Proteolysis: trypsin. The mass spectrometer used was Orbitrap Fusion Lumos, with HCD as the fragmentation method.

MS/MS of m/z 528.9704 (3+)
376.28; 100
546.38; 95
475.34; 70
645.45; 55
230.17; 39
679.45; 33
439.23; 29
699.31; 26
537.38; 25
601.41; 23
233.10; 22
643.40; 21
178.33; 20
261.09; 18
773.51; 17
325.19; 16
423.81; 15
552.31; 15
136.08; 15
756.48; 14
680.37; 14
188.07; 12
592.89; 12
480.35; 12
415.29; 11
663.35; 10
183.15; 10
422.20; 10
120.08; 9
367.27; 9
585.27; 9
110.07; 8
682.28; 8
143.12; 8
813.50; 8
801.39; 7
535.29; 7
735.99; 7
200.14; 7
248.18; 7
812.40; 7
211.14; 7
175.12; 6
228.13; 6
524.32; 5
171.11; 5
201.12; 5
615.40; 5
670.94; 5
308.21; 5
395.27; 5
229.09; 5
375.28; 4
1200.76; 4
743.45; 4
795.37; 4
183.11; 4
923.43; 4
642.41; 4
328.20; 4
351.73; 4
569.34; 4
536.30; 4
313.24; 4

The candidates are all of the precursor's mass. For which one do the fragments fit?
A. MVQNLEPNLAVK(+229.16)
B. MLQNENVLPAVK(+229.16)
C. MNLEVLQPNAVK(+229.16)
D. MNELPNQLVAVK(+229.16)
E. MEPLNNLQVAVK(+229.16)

Choose E, MEPLNNLQVAVK(+229.16).

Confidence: near certain, 99%
Fragment matches: 376.28 is y1, 546.38 is y3, 475.34 is y2, 645.45 is y4, 230.17 is intact tag, 439.23 is internal PLNN, 699.31 is b6, 233.10 is a2, 261.09 is b2, 773.51 is y5, 325.19 is internal PLN, 552.31 is internal PLNNL, 756.48 is y5-17, 680.37 is internal PLNNLQ, 183.15 is internal PL-28, 585.27 is b5, 682.28 is b6-17, 143.12 is internal VA-28, 200.14 is internal LN-28, 812.40 is b7, 211.14 is internal PL, 228.13 is internal LN, 171.11 is internal VA, 229.09 is internal NN, 795.37 is b7-17, 923.43 is b8-17